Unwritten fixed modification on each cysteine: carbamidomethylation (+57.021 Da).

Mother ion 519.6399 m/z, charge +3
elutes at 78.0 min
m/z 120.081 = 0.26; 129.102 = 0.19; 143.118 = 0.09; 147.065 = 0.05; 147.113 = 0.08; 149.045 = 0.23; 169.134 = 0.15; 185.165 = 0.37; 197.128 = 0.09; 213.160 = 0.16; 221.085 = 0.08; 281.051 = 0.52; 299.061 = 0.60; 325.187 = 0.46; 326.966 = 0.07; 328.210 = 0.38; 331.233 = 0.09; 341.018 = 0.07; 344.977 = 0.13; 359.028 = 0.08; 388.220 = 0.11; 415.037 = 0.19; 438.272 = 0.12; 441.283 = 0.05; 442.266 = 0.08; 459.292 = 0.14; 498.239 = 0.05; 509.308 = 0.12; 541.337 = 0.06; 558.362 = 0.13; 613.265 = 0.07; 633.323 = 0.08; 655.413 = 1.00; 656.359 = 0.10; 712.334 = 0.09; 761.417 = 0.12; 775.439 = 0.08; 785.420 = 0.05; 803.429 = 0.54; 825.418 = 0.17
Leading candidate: GLIKEDFVPVQIAK - almost certain
Molecular formula: C73H121N17O20
Precursor mass error: +0.3 ppm
Matched intensity: 53%
Bonds covered: 8 of 13
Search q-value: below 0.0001
Taxon: Bacillus subtilis
Neutral mass: 1555.898 Da
Fragment ions:
120.081 → immonium F
129.102 → y1-H2O
143.118 → a2
147.113 → y1
325.187 → int(PVQ)
328.210 → y6 2+
331.233 → y3
438.272 → int(PVQI)
441.283 → y4-H2O
442.266 → y4-NH3
459.292 → y4
509.308 → int(PVQIA)
541.337 → b5
558.362 → y5
655.413 → y6
656.359 → b6
775.439 → a7
785.420 → b7-H2O
803.429 → b7

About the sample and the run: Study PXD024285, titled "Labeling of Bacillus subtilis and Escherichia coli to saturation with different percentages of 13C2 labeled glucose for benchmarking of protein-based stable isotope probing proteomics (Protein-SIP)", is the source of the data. Species in the dataset: Escherichia coli and Bacillus subtilis subsp. subtilis 6051-HGW. Recorded for this sample: strain: ATCC 6051; material: cells; medium: Bacillus minimal medium with glucose; treatment: glucose-2-13C labeling; dose: 0% 13C2 glucose (natural abundance). The protease here was trypsin. MS instrument: Q Exactive Plus | fragmentation: HCD.